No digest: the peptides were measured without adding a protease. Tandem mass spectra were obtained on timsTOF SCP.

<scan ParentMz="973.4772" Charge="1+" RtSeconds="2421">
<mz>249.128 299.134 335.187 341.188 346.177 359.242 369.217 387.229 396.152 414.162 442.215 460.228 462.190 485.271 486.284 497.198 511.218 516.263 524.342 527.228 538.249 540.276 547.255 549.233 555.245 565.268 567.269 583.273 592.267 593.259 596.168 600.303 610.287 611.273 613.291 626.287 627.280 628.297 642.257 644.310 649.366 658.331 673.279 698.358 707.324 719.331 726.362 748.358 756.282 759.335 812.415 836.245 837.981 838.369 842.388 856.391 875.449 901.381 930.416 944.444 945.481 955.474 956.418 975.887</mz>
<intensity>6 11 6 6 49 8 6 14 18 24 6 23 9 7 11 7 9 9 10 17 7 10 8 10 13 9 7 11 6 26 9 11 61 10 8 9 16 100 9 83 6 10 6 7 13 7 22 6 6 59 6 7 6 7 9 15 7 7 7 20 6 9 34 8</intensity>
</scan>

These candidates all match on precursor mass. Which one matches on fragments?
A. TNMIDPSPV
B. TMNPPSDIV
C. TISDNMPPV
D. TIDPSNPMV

Select D (TIDPSNPMV). b and y ion matches: 3 for A, 2 for B, 2 for C and 8 for D.

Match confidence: 99%
Annotated peaks: y2 249.13, int. PSN 299.13, y3 346.18, int. DPSN 414.16, y4-H2O 442.22, y4 460.23, int. PSNPM 527.23, y5 547.26, a6 600.30, b6-H2O 610.29, b6-NH3 611.27, y6-NH3 627.28, b6 628.30, y6 644.31, y7 759.34, b8-H2O 838.37, b8 856.39